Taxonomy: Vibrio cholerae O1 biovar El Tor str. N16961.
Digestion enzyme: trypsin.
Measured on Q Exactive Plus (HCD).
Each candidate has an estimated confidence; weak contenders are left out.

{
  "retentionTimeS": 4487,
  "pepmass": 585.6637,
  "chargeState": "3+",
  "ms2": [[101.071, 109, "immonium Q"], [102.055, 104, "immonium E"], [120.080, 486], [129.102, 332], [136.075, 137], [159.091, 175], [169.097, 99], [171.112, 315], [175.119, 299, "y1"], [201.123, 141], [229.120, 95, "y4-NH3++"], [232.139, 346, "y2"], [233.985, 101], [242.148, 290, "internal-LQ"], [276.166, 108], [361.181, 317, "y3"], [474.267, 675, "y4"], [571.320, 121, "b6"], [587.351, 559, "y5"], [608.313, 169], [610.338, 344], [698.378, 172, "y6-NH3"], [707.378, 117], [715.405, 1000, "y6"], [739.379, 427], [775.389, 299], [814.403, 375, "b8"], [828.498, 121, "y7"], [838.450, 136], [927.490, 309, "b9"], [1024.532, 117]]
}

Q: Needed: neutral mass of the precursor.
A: 1753.969 Da, found by subtracting 1.00728 from the m/z and multiplying the difference by 3.

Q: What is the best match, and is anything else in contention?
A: LKGNTGENLLQLLEGR 99%

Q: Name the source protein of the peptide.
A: Small ribosomal subunit protein uS4 (rpsD, Q9KP07), residues 82 to 97.

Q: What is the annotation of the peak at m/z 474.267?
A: m/z 474.267 is due to y4, that is, the last 4 residues (LEGR), charge 1+.